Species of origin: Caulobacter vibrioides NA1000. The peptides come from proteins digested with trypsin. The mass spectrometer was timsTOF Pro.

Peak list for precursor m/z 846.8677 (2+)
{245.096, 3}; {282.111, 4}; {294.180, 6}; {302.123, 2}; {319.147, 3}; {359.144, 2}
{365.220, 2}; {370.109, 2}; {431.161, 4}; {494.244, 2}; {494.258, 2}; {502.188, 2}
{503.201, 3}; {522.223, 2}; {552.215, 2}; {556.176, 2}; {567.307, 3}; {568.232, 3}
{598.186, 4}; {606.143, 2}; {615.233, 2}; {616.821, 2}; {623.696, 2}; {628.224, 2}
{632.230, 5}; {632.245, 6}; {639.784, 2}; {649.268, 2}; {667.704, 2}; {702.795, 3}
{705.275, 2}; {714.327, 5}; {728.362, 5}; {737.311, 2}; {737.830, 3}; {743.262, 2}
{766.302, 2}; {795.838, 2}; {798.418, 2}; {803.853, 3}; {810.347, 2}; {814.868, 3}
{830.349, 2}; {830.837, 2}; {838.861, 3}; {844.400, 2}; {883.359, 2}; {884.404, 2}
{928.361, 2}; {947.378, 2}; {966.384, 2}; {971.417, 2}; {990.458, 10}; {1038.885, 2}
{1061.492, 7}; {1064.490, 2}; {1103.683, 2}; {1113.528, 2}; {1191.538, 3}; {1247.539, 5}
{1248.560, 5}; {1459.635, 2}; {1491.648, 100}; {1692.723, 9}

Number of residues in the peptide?
15 amino acid residues.

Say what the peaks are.
294.180: y2
365.220: y3
494.258: y4
728.362: y6
990.458: y8
1061.492: y9
1247.539: y11
1491.648: y13
503.201: b5
632.230: b6
737.311: y13-H2O++
282.111: b3-NH3
568.232: b6-CH4SO
814.868: precursor-CH4SO++
1692.723: precursor
245.096: int PM(ox)
431.161: int PM(ox)GE
649.268: int PM(ox)GEAF

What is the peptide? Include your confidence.
SNPM(ox)GEAFDYAEAFK (prob. 0.99)

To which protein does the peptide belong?
Catalase-peroxidase (katG, O31066), residues 43 to 57.

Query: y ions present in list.
y2, y3, y4, y6, y8, y9, y11 and y13.

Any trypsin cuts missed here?
The peptide contains none.

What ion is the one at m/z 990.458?
At m/z 990.458: y8, corresponding to the last 8 residues (FDYAEAFK), charge 1+.